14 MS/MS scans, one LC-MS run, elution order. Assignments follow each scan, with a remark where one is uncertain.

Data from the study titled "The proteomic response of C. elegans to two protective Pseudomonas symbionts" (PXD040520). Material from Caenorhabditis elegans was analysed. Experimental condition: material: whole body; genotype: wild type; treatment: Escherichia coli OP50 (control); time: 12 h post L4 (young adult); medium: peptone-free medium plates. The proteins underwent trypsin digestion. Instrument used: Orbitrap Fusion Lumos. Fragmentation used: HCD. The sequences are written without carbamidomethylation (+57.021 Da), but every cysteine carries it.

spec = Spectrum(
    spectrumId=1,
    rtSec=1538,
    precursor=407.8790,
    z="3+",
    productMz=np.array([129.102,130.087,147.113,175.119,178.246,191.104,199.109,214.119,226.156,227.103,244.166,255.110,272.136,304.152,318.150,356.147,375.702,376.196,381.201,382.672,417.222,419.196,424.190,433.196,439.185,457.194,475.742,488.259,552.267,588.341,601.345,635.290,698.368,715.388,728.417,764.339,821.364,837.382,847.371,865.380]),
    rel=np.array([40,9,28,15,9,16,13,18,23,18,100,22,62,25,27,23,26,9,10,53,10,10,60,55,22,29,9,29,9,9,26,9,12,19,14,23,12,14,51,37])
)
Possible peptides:
1) DRHPEETIPK [high]
Modifications: none | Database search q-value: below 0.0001
Ions assigned: y1 +K (147.113), y2 +P (244.166), b2 +DR (272.136), b5 +HPE (635.290), b5^2 (318.150), b6 +E (764.339), b6^2 (382.672), b7 +T (865.380), b7^2 (433.196), y1-18 (129.102), y1-17 (130.087), y2-18 (226.156), y6-18 (698.368), b2-17 (255.110), b7-18 (847.371), b7-18^2 (424.190), a3 (381.201), a7 (837.382), internal PE-28 (199.109), internal PE (227.103), internal PEE (356.147), internal PEET (457.194)

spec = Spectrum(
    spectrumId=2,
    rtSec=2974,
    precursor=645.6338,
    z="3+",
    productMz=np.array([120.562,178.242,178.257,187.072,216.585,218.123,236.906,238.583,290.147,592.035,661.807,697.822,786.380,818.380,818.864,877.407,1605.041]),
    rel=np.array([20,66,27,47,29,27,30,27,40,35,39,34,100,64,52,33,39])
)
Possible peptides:
1) DALNQAM[Oxidation]DEEIKRDDR [fairly high]
Modifications: oxidation on M7 | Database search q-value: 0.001
Ions assigned: y2 +DR (290.147), y10^2 (661.807), y13^2 +NQA (818.380), b2 +DA (187.072)

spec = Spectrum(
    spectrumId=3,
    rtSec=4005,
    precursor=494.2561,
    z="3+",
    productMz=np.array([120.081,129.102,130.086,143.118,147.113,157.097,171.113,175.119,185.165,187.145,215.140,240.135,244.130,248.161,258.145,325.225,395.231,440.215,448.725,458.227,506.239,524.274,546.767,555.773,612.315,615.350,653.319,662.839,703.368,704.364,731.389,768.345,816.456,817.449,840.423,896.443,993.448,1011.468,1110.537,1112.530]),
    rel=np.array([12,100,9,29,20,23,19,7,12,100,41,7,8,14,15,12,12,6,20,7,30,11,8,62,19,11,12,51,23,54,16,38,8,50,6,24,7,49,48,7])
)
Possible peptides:
1) GVTIVDKDEEFTK [high]
Modifications: none | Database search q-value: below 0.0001
Ions assigned: y1 +K (147.113), y2 +T (248.161), y3 +F (395.231), y4 +E (524.274), y5 +E (653.319), y6 +D (768.345), y7 +K (896.443), y7^2 (448.725), y8 +D (1011.468), y8^2 (506.239), y9 +V (1110.537), y9^2 (555.773), y10^2 +I (612.315), y11^2 +T (662.839), b2 +GV (157.097), b3 +T (258.145), y1-17 (130.086), y7-17^2 (440.215), y8-18 (993.448), y9-18^2 (546.767), y12-18^2 (703.368), b3-18 (240.135), a2 (129.102), internal TI-28 (187.145), internal TI (215.140), internal DK (244.130), internal VDKD (458.227), imm(F) (120.081)

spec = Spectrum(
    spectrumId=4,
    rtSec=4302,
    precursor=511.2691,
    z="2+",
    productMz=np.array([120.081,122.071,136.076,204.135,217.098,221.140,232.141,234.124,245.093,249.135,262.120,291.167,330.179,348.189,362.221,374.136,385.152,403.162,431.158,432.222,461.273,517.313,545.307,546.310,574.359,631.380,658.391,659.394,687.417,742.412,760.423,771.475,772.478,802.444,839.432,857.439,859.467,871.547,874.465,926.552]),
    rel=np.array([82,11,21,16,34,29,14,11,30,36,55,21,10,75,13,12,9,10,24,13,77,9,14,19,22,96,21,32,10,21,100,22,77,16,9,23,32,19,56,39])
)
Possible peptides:
1) FNEGLLGSGK [high]
Modifications: none | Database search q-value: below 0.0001
Ions assigned: y2 +GK (204.135), y3 +S (291.167), y4 +G (348.189), y5 +L (461.273), y6 +L (574.359), y7 +G (631.380), y8 +E (760.423), y9 +N (874.465), b2 +FN (262.120), y4-18 (330.179), y8-18 (742.412), y9-17 (857.439), b2-17 (245.093), b3-17 (374.136), b4-17 (431.158), a2 (234.124), imm(F) (120.081)

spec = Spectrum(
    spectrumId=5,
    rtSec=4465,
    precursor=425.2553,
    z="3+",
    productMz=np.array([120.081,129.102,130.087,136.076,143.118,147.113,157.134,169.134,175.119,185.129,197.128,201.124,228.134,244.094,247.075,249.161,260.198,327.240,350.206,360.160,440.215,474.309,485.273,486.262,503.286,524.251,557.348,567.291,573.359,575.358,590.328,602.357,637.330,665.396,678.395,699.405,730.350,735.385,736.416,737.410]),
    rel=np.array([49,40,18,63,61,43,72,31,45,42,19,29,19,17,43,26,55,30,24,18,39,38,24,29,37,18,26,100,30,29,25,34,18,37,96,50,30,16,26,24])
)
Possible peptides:
1) KVVFTPVQDLK [high]
Modifications: none | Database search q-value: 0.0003
Ions assigned: y1 +K (147.113), y2 +L (260.198), y4 +QD (503.286), y5 +V (602.357), y6 +P (699.405), y6^2 (350.206), b3 +KVV (327.240), b4 +F (474.309), b5 +T (575.358), y1-18 (129.102), y1-17 (130.087), y4-18 (485.273), y4-17 (486.262), b5-18 (557.348), internal PVQD (440.215), imm(F) (120.081)

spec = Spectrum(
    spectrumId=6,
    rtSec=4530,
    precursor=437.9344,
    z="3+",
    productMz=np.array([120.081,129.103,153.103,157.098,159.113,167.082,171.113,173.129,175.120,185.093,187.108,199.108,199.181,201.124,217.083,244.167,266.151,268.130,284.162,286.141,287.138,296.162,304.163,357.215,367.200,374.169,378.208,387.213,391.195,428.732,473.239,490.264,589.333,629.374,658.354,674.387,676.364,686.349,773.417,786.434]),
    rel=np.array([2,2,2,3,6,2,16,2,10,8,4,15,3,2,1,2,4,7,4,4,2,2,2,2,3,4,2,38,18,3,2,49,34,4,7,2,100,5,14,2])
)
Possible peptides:
1) ILLSVEVEGKPK [low]
Ions assigned: y2 +PK (244.167), y7 (786.434), y1-18 (129.103), a2 (199.181)

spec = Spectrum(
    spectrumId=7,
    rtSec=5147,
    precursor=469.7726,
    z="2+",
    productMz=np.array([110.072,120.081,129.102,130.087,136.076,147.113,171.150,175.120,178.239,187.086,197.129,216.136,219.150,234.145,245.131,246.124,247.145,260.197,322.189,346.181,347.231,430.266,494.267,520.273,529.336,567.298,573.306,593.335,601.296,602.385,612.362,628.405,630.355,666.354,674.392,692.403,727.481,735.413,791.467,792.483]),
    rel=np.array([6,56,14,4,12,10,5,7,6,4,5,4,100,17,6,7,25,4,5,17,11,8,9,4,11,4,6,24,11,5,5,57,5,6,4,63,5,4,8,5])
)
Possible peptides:
1) FVVVM[Oxidation]LSK [high]
Modifications: oxidation on M5 | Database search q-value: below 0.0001
Ions assigned: y1 +K (147.113), y2 +S (234.145), y3 +L (347.231), y4 +M[Oxidation] (494.267), y5 +V (593.335), y6 +V (692.403), y7 +V (791.467), b2 +FV (247.145), y1-18 (129.102), y1-17 (130.087), y2-18 (216.136), y4-64 (430.266), y5-64 (529.336), y6-64 (628.405), y6-18 (674.392), a2 (219.150), internal VVM[Oxidation] (346.181), imm(F) (120.081)

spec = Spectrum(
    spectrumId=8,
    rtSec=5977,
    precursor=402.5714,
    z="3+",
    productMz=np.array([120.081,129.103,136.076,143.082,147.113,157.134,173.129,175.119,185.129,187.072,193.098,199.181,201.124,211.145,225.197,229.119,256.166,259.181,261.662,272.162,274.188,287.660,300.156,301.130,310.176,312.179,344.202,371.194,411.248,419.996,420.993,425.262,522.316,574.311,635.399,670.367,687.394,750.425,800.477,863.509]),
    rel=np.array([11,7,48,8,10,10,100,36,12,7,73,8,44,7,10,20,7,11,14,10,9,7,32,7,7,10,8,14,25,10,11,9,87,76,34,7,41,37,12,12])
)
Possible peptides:
1) SLAALDLPIHR [high]
Modifications: none | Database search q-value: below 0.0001
Ions assigned: y1 +R (175.119), y2 +H (312.179), y3 +I (425.262), y4 +P (522.316), y4^2 (261.662), y5 +L (635.399), y6 +D (750.425), y7 +L (863.509), b2 +SL (201.124), b3 +A (272.162), a2 (173.129), internal AA (143.082), internal LA-28 (157.134), internal LA (185.129), internal LP (211.145), internal LD (229.119), internal LAA (256.166), internal ALD (300.156), internal AALD (371.194)
Looks chimeric with: GYADLLYHVR/3 at m/z 402.88, with y2 (274.188), y3 (411.248), y4 (574.311), y5 (687.394), y6 (800.477)

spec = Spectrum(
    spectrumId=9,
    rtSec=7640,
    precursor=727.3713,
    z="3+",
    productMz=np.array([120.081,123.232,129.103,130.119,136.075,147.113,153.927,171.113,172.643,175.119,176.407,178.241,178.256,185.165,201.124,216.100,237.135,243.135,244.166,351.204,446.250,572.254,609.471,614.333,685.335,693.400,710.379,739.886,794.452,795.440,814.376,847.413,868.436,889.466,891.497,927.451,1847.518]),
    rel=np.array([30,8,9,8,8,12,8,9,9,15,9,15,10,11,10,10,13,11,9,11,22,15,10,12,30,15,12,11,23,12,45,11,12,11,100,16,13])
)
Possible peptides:
1) VHDGYIELTNFPTGSVVGFK [high]
Modifications: none | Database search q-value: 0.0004
Ions assigned: y1 +K (147.113), y3 +GF (351.204), y7 (693.400), y8 +T (794.452), y9 +P (891.497), y9^2 (446.250), b2 +VH (237.135), b5 +DGY (572.254), b6 +I (685.335), b7 +E (814.376), b8 +L (927.451), y1-18 (129.103), y14-17^2 (739.886), internal TN (216.100), internal IE (243.135), imm(F) (120.081), imm(Y) (136.075)

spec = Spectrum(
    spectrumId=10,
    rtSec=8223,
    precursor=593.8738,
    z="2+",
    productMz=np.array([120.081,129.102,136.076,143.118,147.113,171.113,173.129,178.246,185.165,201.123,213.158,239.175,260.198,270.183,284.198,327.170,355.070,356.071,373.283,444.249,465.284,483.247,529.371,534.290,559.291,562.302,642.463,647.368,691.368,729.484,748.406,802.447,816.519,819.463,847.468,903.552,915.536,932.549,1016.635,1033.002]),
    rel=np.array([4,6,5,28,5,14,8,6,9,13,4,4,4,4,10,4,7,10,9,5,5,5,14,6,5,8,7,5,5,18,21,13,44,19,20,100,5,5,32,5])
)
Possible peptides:
1) GIISSSLGVLLK [high]
Modifications: none | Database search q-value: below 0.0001
Ions assigned: y1 +K (147.113), y2 +L (260.198), y3 +L (373.283), y5 +GV (529.371), y6 +L (642.463), y7 +S (729.484), y8 +S (816.519), y9 +S (903.552), y10 +I (1016.635), b2 +GI (171.113), b3 +I (284.198), y1-18 (129.102), a2 (143.118), internal IS-28 (173.129), internal VL-28 (185.165), internal IS (201.123), internal VL (213.158), internal LGV (270.183)

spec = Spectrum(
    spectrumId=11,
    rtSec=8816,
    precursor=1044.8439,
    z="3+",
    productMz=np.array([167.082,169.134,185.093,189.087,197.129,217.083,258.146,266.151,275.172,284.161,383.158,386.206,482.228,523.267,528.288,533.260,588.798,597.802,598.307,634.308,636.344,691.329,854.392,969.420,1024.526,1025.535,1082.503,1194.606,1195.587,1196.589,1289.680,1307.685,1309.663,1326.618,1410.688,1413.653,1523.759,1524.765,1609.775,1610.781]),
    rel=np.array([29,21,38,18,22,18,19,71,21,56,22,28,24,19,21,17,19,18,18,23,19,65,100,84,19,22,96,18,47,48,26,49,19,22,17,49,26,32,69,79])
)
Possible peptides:
1) TDPSVSAMVGIHNTLPVSMIIDYGTEEQK [high]
Modifications: none | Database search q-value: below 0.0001
Ions assigned: y2 +QK (275.172), y4 +EE (533.260), y5 +T (634.308), y6 +G (691.329), y7 +Y (854.392), y8 +D (969.420), y9 +I (1082.503), y10^2 +I (598.307), y11 +M (1326.618), y12 +S (1413.653), y14 +PV (1609.775), b2 +TD (217.083), b12 (1195.587), b14 +NT (1410.688), b15 +L (1523.759), y2-17 (258.146), y3-18 (386.206), b4-18 (383.158), b5-18 (482.228), a2 (189.087), internal PS-18 (167.082), internal PV-28 (169.134), internal PS (185.093), internal PV (197.129), internal PSV-18 (266.151), internal PSV (284.161), internal PVSMI (528.288), b12 iso1 (1196.589), b15 iso1 (1524.765), y14 iso1 (1610.781)

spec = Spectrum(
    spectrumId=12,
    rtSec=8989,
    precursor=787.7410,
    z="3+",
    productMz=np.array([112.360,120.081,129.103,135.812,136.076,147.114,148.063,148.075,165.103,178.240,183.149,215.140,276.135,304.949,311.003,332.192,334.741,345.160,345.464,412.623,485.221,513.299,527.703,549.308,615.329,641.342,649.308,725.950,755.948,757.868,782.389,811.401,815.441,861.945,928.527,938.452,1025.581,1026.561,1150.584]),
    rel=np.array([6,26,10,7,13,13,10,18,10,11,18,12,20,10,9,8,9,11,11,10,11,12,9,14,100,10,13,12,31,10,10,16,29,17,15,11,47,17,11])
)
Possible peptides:
1) FQSISAFAPICNPITVPWGQK [fairly high]
Modifications: only the fixed ones | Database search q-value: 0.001
Ions assigned: y1 +K (147.114), y3 +GQ (332.192), y5 +PW (615.329), y7 +TV (815.441), y8 +I (928.527), y9 +P (1025.581), y9^2 (513.299), b2 +FQ (276.135), y1-18 (129.103), b3-18 (345.160), internal IT (215.140), internal PICN (485.221), imm(F) (120.081)

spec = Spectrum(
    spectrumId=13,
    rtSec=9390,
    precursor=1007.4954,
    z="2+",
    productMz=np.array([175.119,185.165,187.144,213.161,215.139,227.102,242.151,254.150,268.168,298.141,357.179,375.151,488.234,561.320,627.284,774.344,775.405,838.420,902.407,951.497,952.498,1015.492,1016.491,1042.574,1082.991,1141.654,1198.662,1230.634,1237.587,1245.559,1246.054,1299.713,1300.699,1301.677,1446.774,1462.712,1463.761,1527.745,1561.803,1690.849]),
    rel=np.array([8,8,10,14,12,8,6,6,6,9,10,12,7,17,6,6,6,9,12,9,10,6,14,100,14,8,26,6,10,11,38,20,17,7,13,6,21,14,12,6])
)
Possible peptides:
1) LTGTDPEATIIGAFAM[Oxidation]FDK [fairly high]
Modifications: oxidation on M16 | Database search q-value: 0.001
Ions assigned: y5 (627.284), y6 +F (774.344), y8 +GA (902.407), y9 +I (1015.492), b2 +LT (215.139), b5 +GTD (488.234), y9-64 (951.497), b3-18 (254.150), a2 (187.144), y9-64 iso1 (952.498)
Looks chimeric with: VILQDFTGVPAVVDLAAMR/2 at m/z 1008.05, with y1 (175.119), b2 (213.161), y5 (561.320), y10 (1042.574), y12 (1198.662), y13 (1299.713), y14 (1446.774), y15 (1561.803)

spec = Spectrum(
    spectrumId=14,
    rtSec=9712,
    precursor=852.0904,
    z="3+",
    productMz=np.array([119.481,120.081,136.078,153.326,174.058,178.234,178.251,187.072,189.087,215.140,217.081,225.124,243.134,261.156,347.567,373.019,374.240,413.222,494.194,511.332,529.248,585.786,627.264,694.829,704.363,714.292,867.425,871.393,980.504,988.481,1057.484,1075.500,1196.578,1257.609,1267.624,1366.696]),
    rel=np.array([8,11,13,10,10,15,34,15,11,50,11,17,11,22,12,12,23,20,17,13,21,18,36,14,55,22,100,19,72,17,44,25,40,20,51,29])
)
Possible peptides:
1) ELGEDTPFVSIVASEIYSNEINK [high]
Modifications: none | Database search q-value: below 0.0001
Ions assigned: y2 +NK (261.156), y3 +I (374.240), y6 +SNE (704.363), y7 +Y (867.425), y8 +I (980.504), y10 +SE (1196.578), y11 +A (1267.624), y12 +V (1366.696), b2 +EL (243.134), b9 (988.481), b10 +S (1075.500), b2-18 (225.124), b6-18 (627.264), b8-18 (871.393), b10-18 (1057.484), a2 (215.140), internal GE (187.072), internal DT-28 (189.087), internal DT (217.081), internal YSNE (494.194), imm(F) (120.081), imm(Y) (136.078)